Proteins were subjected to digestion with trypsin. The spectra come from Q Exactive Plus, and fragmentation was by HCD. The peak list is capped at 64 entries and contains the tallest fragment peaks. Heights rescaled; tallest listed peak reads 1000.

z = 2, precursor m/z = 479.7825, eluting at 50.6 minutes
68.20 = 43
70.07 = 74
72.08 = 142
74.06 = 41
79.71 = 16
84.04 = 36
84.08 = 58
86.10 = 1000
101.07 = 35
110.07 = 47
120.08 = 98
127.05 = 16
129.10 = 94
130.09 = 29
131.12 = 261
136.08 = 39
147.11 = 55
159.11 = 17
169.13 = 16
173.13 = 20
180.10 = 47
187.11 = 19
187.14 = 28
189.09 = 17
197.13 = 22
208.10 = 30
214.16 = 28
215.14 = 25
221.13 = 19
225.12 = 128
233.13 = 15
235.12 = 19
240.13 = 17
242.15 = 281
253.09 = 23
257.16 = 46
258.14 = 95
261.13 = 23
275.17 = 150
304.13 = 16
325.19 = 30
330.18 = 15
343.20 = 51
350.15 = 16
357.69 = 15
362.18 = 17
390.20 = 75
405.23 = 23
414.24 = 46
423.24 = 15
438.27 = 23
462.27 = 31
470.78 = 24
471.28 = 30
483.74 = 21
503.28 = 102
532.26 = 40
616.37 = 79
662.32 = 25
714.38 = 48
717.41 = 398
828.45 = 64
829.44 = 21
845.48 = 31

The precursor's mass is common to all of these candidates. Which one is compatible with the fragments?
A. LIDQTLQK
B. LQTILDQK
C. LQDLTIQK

Candidate B. Looking at matched b and y ions, we get 4 for A, 10 for B and 6 for C.

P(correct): 99%
Peaks accounted for:
y1 147.11
y2 275.17
y3 390.20
y4 503.28
y5 616.37
y6 717.41
y7 845.48
y7(2+) 423.24
b2 242.15
b3 343.20
y1-H2O 129.10
y1-NH3 130.09
y2-H2O 257.16
y2-NH3 258.14
y7-NH3 828.45
y7-H2O(2+) 414.24
b2-NH3 225.12
b3-H2O 325.19
b4-H2O 438.27
a2 214.16
precursor-H2O(2+) 470.78
int TI-CO 187.14
int TI-H2O 197.13
int TI 215.14
imm. T 74.06
imm. Q-NH3 84.04
imm. K-NH3 84.08
imm. L/I 86.10
imm. Q 101.07